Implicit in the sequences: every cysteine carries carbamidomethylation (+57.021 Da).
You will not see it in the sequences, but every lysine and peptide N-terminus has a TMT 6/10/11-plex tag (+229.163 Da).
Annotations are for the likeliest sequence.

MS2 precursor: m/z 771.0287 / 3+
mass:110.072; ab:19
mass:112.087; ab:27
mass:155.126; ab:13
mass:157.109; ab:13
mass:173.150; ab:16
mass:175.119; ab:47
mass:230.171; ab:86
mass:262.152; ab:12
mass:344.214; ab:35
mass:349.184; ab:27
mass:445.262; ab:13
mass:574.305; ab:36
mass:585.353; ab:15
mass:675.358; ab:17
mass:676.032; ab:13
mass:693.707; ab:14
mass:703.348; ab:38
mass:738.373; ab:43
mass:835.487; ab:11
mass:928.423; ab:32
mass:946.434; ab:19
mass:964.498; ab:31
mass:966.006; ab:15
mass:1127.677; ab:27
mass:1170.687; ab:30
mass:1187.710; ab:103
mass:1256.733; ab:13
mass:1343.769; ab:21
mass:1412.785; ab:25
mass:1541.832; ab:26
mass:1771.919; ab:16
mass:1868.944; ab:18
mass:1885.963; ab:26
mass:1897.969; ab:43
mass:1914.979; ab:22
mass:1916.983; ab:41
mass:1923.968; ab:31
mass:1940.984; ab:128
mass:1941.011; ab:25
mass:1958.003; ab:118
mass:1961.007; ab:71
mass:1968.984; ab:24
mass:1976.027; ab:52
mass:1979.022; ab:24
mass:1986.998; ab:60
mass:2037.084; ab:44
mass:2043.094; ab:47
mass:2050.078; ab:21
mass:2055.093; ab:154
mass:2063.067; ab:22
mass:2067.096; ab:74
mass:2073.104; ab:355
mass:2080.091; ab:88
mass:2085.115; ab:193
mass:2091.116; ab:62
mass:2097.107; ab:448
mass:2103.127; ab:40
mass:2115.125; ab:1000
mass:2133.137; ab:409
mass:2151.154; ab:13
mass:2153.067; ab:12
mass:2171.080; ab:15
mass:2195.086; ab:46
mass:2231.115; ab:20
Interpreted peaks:
- Imm-R-NH3, 112.087
- y1-H2O, 157.109
- y1, 175.119
- intact tag, 230.171
- y2, 262.152
- b1, 344.214
- y3, 349.184
- b2, 445.262
- b3, 574.305
- y8-H2O^2+, 585.353
- b4, 703.348
- precursor-H3PO4^3+, 738.373
- y5, 835.487
- y8-NH3, 1170.687
- y8, 1187.710
- y9-H3PO4, 1256.733
- y10-H3PO4, 1343.769
Best match: NTEES(+79.97)SS(+79.97)PVRKESSR
Assignment confidence: favoured
Runners-up: NTEES(+79.97)S(+79.97)SPVRKESSR [outside chance]; NTEESS(+79.97)S(+79.97)PVRKESSR [outside chance]
The doubt is over which residue is modified.
Source protein: Zinc finger CCCH domain-containing protein 13 (ZC3H13, Q5T200)
Residues: 104-118
Species: Homo sapiens

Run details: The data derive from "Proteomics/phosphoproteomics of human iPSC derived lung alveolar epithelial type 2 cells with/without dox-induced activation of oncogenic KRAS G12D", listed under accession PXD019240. The sample was sourced from Homo sapiens. Proteolysis: trypsin. Measurements were performed with Q Exactive HF-X as the instrument. Fragments with a clear isotope pattern were recalculated as singly charged ions.